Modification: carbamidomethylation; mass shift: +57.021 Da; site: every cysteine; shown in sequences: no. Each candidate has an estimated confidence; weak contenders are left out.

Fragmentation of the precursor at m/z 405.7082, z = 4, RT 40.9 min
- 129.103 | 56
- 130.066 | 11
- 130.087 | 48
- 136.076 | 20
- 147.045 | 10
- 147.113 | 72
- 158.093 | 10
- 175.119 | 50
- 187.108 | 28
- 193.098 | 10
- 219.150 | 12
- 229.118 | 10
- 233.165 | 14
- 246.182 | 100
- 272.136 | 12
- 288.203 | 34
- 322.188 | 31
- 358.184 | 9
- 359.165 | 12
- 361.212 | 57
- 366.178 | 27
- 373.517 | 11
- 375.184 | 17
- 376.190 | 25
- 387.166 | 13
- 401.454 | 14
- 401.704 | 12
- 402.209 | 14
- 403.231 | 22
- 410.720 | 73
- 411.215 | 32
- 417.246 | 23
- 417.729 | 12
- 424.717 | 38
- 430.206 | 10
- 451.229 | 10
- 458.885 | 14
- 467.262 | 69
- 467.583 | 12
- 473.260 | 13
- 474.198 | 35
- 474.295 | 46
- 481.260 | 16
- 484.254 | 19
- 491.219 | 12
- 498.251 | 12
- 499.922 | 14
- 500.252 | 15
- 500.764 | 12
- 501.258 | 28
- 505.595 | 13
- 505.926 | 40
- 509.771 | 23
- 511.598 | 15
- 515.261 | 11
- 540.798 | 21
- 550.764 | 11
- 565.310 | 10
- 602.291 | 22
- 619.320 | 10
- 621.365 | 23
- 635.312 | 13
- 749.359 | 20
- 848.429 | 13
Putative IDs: no reliable match

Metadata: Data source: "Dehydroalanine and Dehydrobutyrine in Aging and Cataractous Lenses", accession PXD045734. The biological material was derived from Homo sapiens. Conditions of this sample: material: lens fiber cells; extract: urea-insoluble fraction. The peptides result from digestion with trypsin. Instrument used: Q Exactive. Fragmentation used: HCD.